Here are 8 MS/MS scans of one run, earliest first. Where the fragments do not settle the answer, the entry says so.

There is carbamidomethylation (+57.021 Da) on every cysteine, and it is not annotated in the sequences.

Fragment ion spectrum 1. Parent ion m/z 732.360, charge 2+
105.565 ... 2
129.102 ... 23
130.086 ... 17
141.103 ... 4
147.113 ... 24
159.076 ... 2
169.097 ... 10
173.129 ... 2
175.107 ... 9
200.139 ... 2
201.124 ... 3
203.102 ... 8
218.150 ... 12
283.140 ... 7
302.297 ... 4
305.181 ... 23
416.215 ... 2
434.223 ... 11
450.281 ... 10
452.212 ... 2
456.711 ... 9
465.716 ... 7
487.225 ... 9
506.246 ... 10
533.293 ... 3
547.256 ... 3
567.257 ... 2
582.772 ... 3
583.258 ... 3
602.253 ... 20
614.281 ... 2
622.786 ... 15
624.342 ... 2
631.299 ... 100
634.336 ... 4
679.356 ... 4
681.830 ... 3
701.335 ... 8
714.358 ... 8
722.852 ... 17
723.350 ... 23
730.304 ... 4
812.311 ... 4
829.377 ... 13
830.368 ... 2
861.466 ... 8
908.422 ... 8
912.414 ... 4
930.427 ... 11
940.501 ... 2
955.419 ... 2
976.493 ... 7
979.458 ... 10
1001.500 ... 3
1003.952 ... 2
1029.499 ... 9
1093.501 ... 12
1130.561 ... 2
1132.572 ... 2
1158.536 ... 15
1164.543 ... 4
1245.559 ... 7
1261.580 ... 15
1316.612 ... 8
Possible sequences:
1) NRTDDQVTVESAK picked at isotope +1: 98%
Modified residues: none
Matched intensity: 53%
Interpreted peaks:
105.565 ... 2 (?)
129.102 ... 23 (y1-H2O)
130.086 ... 17 (y1-NH3)
141.103 ... 4 (?)
147.113 ... 24 (y1)
159.076 ... 2 (int SA)
169.097 ... 10 (?)
173.129 ... 2 (?)
175.107 ... 9 (?)
200.139 ... 2 (y2-H2O)
201.124 ... 3 (y2-NH3)
203.102 ... 8 (?)
218.150 ... 12 (y2)
283.140 ... 7 (?)
302.297 ... 4 (?)
305.181 ... 23 (y3)
416.215 ... 2 (y4-H2O)
434.223 ... 11 (y4)
450.281 ... 10 (?)
452.212 ... 2 (?)
456.711 ... 9 (b8-H2O²⁺)
465.716 ... 7 (b8²⁺)
487.225 ... 9 (b4)
506.246 ... 10 (b9-H2O²⁺)
533.293 ... 3 (y5)
547.256 ... 3 (?)
567.257 ... 2 (?)
582.772 ... 3 (?)
583.258 ... 3 (?)
602.253 ... 20 (b5)
614.281 ... 2 (b11-H2O²⁺)
622.786 ... 15 (?)
624.342 ... 2 (?)
631.299 ... 100 (?)
634.336 ... 4 (y6)
679.356 ... 4 (?)
681.830 ... 3 (?)
701.335 ... 8 (?)
714.358 ... 8 (?)
722.852 ... 17 (parent-H2O²⁺)
723.350 ... 23 (parent-NH3²⁺)
730.304 ... 4 (b6)
812.311 ... 4 (?)
829.377 ... 13 (b7)
830.368 ... 2 (?)
861.466 ... 8 (y8)
908.422 ... 8 (?)
912.414 ... 4 (b8-H2O)
930.427 ... 11 (b8)
940.501 ... 2 (?)
955.419 ... 2 (?)
976.493 ... 7 (y9)
979.458 ... 10 (?)
1001.500 ... 3 (a9)
1003.952 ... 2 (?)
1029.499 ... 9 (b9)
1093.501 ... 12 (?)
1130.561 ... 2 (?)
1132.572 ... 2 (?)
1158.536 ... 15 (b10)
1164.543 ... 4 (?)
1245.559 ... 7 (b11)
1261.580 ... 15 (?)
1316.612 ... 8 (b12)

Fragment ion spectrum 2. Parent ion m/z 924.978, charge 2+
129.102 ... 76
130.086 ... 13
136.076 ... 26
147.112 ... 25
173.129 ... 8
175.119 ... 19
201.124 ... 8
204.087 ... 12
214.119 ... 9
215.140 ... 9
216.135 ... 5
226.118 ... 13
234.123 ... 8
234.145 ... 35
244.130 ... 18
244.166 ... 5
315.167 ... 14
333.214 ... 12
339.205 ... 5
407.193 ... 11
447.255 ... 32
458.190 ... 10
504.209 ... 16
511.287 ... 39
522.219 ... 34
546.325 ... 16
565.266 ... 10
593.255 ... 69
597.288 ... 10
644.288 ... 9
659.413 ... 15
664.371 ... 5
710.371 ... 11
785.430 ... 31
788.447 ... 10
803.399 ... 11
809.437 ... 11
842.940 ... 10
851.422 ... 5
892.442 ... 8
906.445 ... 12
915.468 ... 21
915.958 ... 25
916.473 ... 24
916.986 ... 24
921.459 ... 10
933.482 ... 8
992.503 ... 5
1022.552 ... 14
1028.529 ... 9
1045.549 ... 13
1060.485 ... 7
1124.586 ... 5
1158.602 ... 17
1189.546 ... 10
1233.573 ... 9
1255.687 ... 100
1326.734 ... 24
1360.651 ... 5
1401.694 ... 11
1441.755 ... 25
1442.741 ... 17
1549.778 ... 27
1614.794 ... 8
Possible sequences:
1) YDKDAPLQEELVNVSK picked at isotope +1: 99%
Modified residues: none
Matched intensity: 69%
Interpreted peaks:
129.102 ... 76 (y1-H2O)
130.086 ... 13 (y1-NH3)
136.076 ... 26 (Imm-Y)
147.112 ... 25 (y1)
173.129 ... 8 (?)
175.119 ... 19 (?)
201.124 ... 8 (?)
204.087 ... 12 (?)
214.119 ... 9 (int VN)
215.140 ... 9 (?)
216.135 ... 5 (y2-H2O)
226.118 ... 13 (?)
234.123 ... 8 (?)
234.145 ... 35 (y2)
244.130 ... 18 (int DK)
244.166 ... 5 (?)
315.167 ... 14 (int KDA)
333.214 ... 12 (y3)
339.205 ... 5 (int PLQ)
407.193 ... 11 (b3)
447.255 ... 32 (y4)
458.190 ... 10 (?)
504.209 ... 16 (b4-H2O)
511.287 ... 39 (?)
522.219 ... 34 (b4)
546.325 ... 16 (y5)
565.266 ... 10 (?)
593.255 ... 69 (b5)
597.288 ... 10 (int PLQEE)
644.288 ... 9 (?)
659.413 ... 15 (y6)
664.371 ... 5 (?)
710.371 ... 11 (int PLQEEL)
785.430 ... 31 (y14²⁺)
788.447 ... 10 (y7)
803.399 ... 11 (b7)
809.437 ... 11 (?)
842.940 ... 10 (y15²⁺)
851.422 ... 5 (b15²⁺)
892.442 ... 8 (?)
906.445 ... 12 (?)
915.468 ... 21 (parent-H2O²⁺)
915.958 ... 25 (parent-NH3²⁺)
916.473 ... 24 (?)
916.986 ... 24 (?)
921.459 ... 10 (?)
933.482 ... 8 (?)
992.503 ... 5 (?)
1022.552 ... 14 (?)
1028.529 ... 9 (y9-NH3)
1045.549 ... 13 (y9)
1060.485 ... 7 (b9)
1124.586 ... 5 (?)
1158.602 ... 17 (?)
1189.546 ... 10 (b10)
1233.573 ... 9 (?)
1255.687 ... 100 (y11)
1326.734 ... 24 (y12)
1360.651 ... 5 (?)
1401.694 ... 11 (b12)
1441.755 ... 25 (y13)
1442.741 ... 17 (?)
1549.778 ... 27 (?)
1614.794 ... 8 (b14)

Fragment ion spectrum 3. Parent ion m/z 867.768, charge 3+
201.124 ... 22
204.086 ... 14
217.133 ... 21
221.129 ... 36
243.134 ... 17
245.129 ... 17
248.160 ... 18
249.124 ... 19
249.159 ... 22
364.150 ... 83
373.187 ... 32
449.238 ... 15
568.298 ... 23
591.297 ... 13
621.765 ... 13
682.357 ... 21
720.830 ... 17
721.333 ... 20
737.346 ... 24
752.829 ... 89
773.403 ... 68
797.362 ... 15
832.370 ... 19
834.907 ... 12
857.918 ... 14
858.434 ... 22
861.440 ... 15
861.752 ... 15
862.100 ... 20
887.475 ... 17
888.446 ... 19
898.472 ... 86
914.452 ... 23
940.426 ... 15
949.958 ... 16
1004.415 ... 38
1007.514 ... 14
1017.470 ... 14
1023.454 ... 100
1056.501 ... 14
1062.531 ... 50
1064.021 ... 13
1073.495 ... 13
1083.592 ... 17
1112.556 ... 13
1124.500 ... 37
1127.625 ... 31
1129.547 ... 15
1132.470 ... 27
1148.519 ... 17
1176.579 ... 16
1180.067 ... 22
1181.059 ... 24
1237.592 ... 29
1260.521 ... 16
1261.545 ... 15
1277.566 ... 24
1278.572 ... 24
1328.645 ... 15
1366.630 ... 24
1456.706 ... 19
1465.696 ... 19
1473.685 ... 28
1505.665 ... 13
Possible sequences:
1) TFDIPKPAHQVELTPEMQEAYR picked at isotope +1: 99%
Modified residues: none
Matched intensity: 31%
Interpreted peaks:
201.124 ... 22 (?)
204.086 ... 14 (?)
217.133 ... 21 (?)
221.129 ... 36 (a2)
243.134 ... 17 (?)
245.129 ... 17 (?)
248.160 ... 18 (?)
249.124 ... 19 (b2)
249.159 ... 22 (?)
364.150 ... 83 (b3)
373.187 ... 32 (?)
449.238 ... 15 (?)
568.298 ... 23 (b10²⁺)
591.297 ... 13 (?)
621.765 ... 13 (?)
682.357 ... 21 (b12²⁺)
720.830 ... 17 (?)
721.333 ... 20 (?)
737.346 ... 24 (?)
752.829 ... 89 (?)
773.403 ... 68 (?)
797.362 ... 15 (y6)
832.370 ... 19 (?)
834.907 ... 12 (?)
857.918 ... 14 (?)
858.434 ... 22 (?)
861.440 ... 15 (?)
861.752 ... 15 (parent-NH3³⁺)
862.100 ... 20 (?)
887.475 ... 17 (?)
888.446 ... 19 (?)
898.472 ... 86 (?)
914.452 ... 23 (?)
940.426 ... 15 (?)
949.958 ... 16 (y16²⁺)
1004.415 ... 38 (?)
1007.514 ... 14 (?)
1017.470 ... 14 (?)
1023.454 ... 100 (y8)
1056.501 ... 14 (?)
1062.531 ... 50 (y18²⁺)
1064.021 ... 13 (?)
1073.495 ... 13 (?)
1083.592 ... 17 (?)
1112.556 ... 13 (?)
1124.500 ... 37 (y9)
1127.625 ... 31 (?)
1129.547 ... 15 (?)
1132.470 ... 27 (?)
1148.519 ... 17 (?)
1176.579 ... 16 (y20²⁺)
1180.067 ... 22 (?)
1181.059 ... 24 (?)
1237.592 ... 29 (y10)
1260.521 ... 16 (?)
1261.545 ... 15 (?)
1277.566 ... 24 (?)
1278.572 ... 24 (?)
1328.645 ... 15 (?)
1366.630 ... 24 (y11)
1456.706 ... 19 (?)
1465.696 ... 19 (y12)
1473.685 ... 28 (?)
1505.665 ... 13 (?)

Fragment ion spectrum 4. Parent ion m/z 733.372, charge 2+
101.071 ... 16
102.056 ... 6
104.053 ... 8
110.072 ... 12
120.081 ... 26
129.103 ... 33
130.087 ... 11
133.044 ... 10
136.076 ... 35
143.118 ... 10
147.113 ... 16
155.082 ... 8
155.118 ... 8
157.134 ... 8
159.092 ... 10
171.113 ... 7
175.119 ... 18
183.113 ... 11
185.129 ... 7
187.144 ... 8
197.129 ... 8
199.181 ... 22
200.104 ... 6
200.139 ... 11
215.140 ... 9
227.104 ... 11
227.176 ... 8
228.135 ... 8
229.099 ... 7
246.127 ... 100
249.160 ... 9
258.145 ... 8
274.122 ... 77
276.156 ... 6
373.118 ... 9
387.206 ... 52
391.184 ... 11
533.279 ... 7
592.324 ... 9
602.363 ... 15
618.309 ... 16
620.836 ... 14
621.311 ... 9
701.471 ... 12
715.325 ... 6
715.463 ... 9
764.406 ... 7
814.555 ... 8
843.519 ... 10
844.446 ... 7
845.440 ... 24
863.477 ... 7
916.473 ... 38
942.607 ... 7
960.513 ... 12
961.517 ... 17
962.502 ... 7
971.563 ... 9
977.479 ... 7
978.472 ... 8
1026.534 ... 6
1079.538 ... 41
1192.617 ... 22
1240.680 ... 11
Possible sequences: no reliable match

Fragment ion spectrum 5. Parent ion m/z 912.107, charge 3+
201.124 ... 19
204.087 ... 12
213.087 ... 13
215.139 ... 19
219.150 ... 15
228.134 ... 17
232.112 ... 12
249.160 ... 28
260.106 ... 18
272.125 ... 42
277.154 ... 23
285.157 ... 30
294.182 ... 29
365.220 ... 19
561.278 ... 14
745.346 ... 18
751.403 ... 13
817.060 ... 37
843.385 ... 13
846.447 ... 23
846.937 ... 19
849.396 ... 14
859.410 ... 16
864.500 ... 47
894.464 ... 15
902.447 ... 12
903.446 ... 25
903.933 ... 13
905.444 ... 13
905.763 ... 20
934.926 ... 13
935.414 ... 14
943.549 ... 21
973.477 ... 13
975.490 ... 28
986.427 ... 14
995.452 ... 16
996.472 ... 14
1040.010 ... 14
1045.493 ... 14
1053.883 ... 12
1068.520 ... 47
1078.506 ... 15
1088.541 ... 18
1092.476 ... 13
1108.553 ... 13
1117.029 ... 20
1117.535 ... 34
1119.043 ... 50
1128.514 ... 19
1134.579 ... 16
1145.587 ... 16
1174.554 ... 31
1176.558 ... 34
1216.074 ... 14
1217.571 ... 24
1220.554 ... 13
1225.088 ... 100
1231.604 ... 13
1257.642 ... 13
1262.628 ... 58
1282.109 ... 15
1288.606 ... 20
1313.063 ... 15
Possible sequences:
1) GINPDTGEEETRPASDEAPFAALAFK picked at isotope +1: 90%
Modified residues: none
Matched intensity: 41%
Interpreted peaks:
201.124 ... 19 (?)
204.087 ... 12 (?)
213.087 ... 13 (?)
215.139 ... 19 (?)
219.150 ... 15 (?)
228.134 ... 17 (?)
232.112 ... 12 (?)
249.160 ... 28 (?)
260.106 ... 18 (?)
272.125 ... 42 (?)
277.154 ... 23 (y2-NH3)
285.157 ... 30 (b3)
294.182 ... 29 (y2)
365.220 ... 19 (y3)
561.278 ... 14 (?)
745.346 ... 18 (?)
751.403 ... 13 (?)
817.060 ... 37 (y23³⁺)
843.385 ... 13 (?)
846.447 ... 23 (y16²⁺)
846.937 ... 19 (?)
849.396 ... 14 (?)
859.410 ... 16 (?)
864.500 ... 47 (y8)
894.464 ... 15 (?)
902.447 ... 12 (y17-NH3²⁺)
903.446 ... 25 (?)
903.933 ... 13 (?)
905.444 ... 13 (?)
905.763 ... 20 (parent-H2O³⁺)
934.926 ... 13 (?)
935.414 ... 14 (b18²⁺)
943.549 ... 21 (?)
973.477 ... 13 (?)
975.490 ... 28 (y18²⁺)
986.427 ... 14 (?)
995.452 ... 16 (?)
996.472 ... 14 (?)
1040.010 ... 14 (y19²⁺)
1045.493 ... 14 (?)
1053.883 ... 12 (?)
1068.520 ... 47 (y20²⁺)
1078.506 ... 15 (?)
1088.541 ... 18 (?)
1092.476 ... 13 (?)
1108.553 ... 13 (?)
1117.029 ... 20 (?)
1117.535 ... 34 (?)
1119.043 ... 50 (y21²⁺)
1128.514 ... 19 (b22²⁺)
1134.579 ... 16 (?)
1145.587 ... 16 (?)
1174.554 ... 31 (?)
1176.558 ... 34 (y22²⁺)
1216.074 ... 14 (y23-H2O²⁺)
1217.571 ... 24 (?)
1220.554 ... 13 (?)
1225.088 ... 100 (y23²⁺)
1231.604 ... 13 (?)
1257.642 ... 13 (?)
1262.628 ... 58 (?)
1282.109 ... 15 (y24²⁺)
1288.606 ... 20 (?)
1313.063 ... 15 (?)

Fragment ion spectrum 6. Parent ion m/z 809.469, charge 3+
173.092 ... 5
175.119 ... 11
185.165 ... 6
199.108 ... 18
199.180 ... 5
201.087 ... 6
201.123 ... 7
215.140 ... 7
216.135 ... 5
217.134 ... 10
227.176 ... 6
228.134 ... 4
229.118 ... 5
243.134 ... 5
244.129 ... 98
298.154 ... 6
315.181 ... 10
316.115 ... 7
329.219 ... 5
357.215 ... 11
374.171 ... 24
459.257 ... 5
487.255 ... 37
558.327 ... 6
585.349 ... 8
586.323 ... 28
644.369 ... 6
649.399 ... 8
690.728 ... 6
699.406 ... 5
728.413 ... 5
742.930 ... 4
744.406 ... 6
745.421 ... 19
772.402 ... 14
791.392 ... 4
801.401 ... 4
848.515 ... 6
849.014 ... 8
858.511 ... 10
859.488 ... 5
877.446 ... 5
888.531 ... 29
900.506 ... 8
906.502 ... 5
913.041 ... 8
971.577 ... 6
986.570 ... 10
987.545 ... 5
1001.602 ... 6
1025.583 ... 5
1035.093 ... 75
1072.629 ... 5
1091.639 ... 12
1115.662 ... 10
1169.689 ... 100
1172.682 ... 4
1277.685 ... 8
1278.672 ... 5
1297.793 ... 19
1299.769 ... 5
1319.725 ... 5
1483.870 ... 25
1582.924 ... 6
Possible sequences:
1) SGVLPFELVWKPTLITNELIR picked at isotope +1: 99%
Modified residues: none
Matched intensity: 75%
Interpreted peaks:
173.092 ... 5 (?)
175.119 ... 11 (y1)
185.165 ... 6 (?)
199.108 ... 18 (int PT)
199.180 ... 5 (int LI-CO)
201.087 ... 6 (?)
201.123 ... 7 (?)
215.140 ... 7 (int TL)
216.135 ... 5 (a3)
217.134 ... 10 (?)
227.176 ... 6 (int LI)
228.134 ... 4 (?)
229.118 ... 5 (?)
243.134 ... 5 (int EL)
244.129 ... 98 (b3)
298.154 ... 6 (?)
315.181 ... 10 (int WK)
316.115 ... 7 (?)
329.219 ... 5 (a4)
357.215 ... 11 (b4)
374.171 ... 24 (int PFE)
459.257 ... 5 (?)
487.255 ... 37 (int LPFE)
558.327 ... 6 (?)
585.349 ... 8 (y10²⁺)
586.323 ... 28 (int PFELV)
644.369 ... 6 (y5)
649.399 ... 8 (y11²⁺)
690.728 ... 6 (?)
699.406 ... 5 (?)
728.413 ... 5 (?)
742.930 ... 4 (?)
744.406 ... 6 (?)
745.421 ... 19 (y6)
772.402 ... 14 (int PFELVW)
791.392 ... 4 (?)
801.401 ... 4 (?)
848.515 ... 6 (y14²⁺)
849.014 ... 8 (y14²⁺+i)
858.511 ... 10 (y7)
859.488 ... 5 (?)
877.446 ... 5 (?)
888.531 ... 29 (?)
900.506 ... 8 (?)
906.502 ... 5 (?)
913.041 ... 8 (y15²⁺)
971.577 ... 6 (y8)
986.570 ... 10 (y16²⁺)
987.545 ... 5 (?)
1001.602 ... 6 (?)
1025.583 ... 5 (?)
1035.093 ... 75 (y17²⁺)
1072.629 ... 5 (y9)
1091.639 ... 12 (y18²⁺)
1115.662 ... 10 (?)
1169.689 ... 100 (y10)
1172.682 ... 4 (?)
1277.685 ... 8 (?)
1278.672 ... 5 (?)
1297.793 ... 19 (y11)
1299.769 ... 5 (?)
1319.725 ... 5 (?)
1483.870 ... 25 (y12)
1582.924 ... 6 (y13)

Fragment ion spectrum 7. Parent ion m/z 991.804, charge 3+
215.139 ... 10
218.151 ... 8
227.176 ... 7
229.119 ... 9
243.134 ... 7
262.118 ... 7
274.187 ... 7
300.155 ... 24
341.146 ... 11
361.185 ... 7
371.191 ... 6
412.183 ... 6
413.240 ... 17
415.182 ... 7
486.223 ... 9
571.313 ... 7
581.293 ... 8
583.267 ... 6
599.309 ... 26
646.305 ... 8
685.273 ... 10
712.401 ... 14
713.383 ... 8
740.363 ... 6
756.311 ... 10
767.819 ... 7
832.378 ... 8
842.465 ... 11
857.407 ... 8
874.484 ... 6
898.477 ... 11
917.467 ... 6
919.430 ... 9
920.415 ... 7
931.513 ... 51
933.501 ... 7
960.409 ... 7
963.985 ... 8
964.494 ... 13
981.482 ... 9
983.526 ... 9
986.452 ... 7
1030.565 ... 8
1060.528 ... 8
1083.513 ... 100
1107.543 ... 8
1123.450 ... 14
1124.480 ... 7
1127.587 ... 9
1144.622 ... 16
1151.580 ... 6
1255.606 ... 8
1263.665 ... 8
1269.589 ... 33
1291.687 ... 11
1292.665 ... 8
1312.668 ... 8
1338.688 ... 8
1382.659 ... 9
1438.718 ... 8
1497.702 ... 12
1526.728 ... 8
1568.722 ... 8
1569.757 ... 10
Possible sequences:
1) AIIDGEMDDYPENAFFNVGTIDDVIAK picked at isotope +1: 90%
Modified residues: none
Matched intensity: 30%
Interpreted peaks:
215.139 ... 10 (?)
218.151 ... 8 (y2)
227.176 ... 7 (?)
229.119 ... 9 (?)
243.134 ... 7 (?)
262.118 ... 7 (?)
274.187 ... 7 (?)
300.155 ... 24 (?)
341.146 ... 11 (int PEN)
361.185 ... 7 (int FNV)
371.191 ... 6 (?)
412.183 ... 6 (int PENA)
413.240 ... 17 (b4)
415.182 ... 7 (int IDGE)
486.223 ... 9 (?)
571.313 ... 7 (a6)
581.293 ... 8 (b6-H2O)
583.267 ... 6 (?)
599.309 ... 26 (b6)
646.305 ... 8 (?)
685.273 ... 10 (?)
712.401 ... 14 (?)
713.383 ... 8 (?)
740.363 ... 6 (?)
756.311 ... 10 (?)
767.819 ... 7 (?)
832.378 ... 8 (?)
842.465 ... 11 (?)
857.407 ... 8 (?)
874.484 ... 6 (y8)
898.477 ... 11 (?)
917.467 ... 6 (?)
919.430 ... 9 (?)
920.415 ... 7 (?)
931.513 ... 51 (y9)
933.501 ... 7 (?)
960.409 ... 7 (b9)
963.985 ... 8 (?)
964.494 ... 13 (?)
981.482 ... 9 (?)
983.526 ... 9 (?)
986.452 ... 7 (?)
1030.565 ... 8 (y10)
1060.528 ... 8 (?)
1083.513 ... 100 (?)
1107.543 ... 8 (?)
1123.450 ... 14 (b10)
1124.480 ... 7 (?)
1127.587 ... 9 (y11-NH3)
1144.622 ... 16 (y11)
1151.580 ... 6 (?)
1255.606 ... 8 (?)
1263.665 ... 8 (?)
1269.589 ... 33 (?)
1291.687 ... 11 (y12)
1292.665 ... 8 (?)
1312.668 ... 8 (?)
1338.688 ... 8 (?)
1382.659 ... 9 (?)
1438.718 ... 8 (?)
1497.702 ... 12 (?)
1526.728 ... 8 (?)
1568.722 ... 8 (?)
1569.757 ... 10 (?)

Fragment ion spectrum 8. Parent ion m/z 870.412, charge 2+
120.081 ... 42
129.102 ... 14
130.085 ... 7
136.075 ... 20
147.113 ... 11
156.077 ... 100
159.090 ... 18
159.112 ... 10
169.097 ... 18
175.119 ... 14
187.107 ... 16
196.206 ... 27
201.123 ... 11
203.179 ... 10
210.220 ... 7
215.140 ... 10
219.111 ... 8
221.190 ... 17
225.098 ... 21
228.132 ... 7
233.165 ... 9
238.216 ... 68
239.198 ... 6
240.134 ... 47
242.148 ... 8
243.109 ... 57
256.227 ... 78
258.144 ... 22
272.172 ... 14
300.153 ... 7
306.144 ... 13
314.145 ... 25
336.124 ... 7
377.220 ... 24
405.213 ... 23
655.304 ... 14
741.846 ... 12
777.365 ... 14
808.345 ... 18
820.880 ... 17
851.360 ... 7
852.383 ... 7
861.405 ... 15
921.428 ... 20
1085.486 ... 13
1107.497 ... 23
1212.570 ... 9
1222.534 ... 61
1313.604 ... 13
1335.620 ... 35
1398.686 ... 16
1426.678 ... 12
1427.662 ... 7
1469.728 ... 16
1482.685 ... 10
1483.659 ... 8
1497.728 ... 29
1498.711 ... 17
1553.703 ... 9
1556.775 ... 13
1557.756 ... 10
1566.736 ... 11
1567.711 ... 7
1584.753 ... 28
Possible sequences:
1) VSAFIDWIEETIASH and a sodium ion in place of a proton (+21.982 Da), position not fixed by the fragments: 90%
Interpreted peaks:
120.081 ... 42 (Imm-F)
129.102 ... 14 (?)
130.085 ... 7 (?)
136.075 ... 20 (?)
147.113 ... 11 (?)
156.077 ... 100 (y1)
159.090 ... 18 (Imm-W)
159.112 ... 10 (a2)
169.097 ... 18 (b2-H2O)
175.119 ... 14 (?)
187.107 ... 16 (b2)
196.206 ... 27 (?)
201.123 ... 11 (?)
203.179 ... 10 (?)
210.220 ... 7 (?)
215.140 ... 10 (int TI)
219.111 ... 8 (int AF)
221.190 ... 17 (?)
225.098 ... 21 (y2-H2O)
228.132 ... 7 (?)
233.165 ... 9 (?)
238.216 ... 68 (?)
239.198 ... 6 (?)
240.134 ... 47 (b3-H2O)
242.148 ... 8 (?)
243.109 ... 57 (y2)
256.227 ... 78 (?)
258.144 ... 22 (b3)
272.172 ... 14 (?)
300.153 ... 7 (?)
306.144 ... 13 (int SAF)
314.145 ... 25 (y3)
336.124 ... 7 (?)
377.220 ... 24 (a4)
405.213 ... 23 (b4)
655.304 ... 14 (?)
741.846 ... 12 (y12²⁺)
777.365 ... 14 (y13²⁺)
808.345 ... 18 (y7)
820.880 ... 17 (y14²⁺)
851.360 ... 7 (?)
852.383 ... 7 (?)
861.405 ... 15 (parent-H2O²⁺)
921.428 ... 20 (y8)
1085.486 ... 13 (?)
1107.497 ... 23 (y9)
1212.570 ... 9 (?)
1222.534 ... 61 (y10)
1313.604 ... 13 (b11)
1335.620 ... 35 (y11)
1398.686 ... 16 (a12)
1426.678 ... 12 (b12)
1427.662 ... 7 (?)
1469.728 ... 16 (a13)
1482.685 ... 10 (y12)
1483.659 ... 8 (?)
1497.728 ... 29 (b13)
1498.711 ... 17 (?)
1553.703 ... 9 (?)
1556.775 ... 13 (?)
1557.756 ... 10 (?)
1566.736 ... 11 (b14-H2O)
1567.711 ... 7 (?)
1584.753 ... 28 (b14)

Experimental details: The digesting enzyme was trypsin.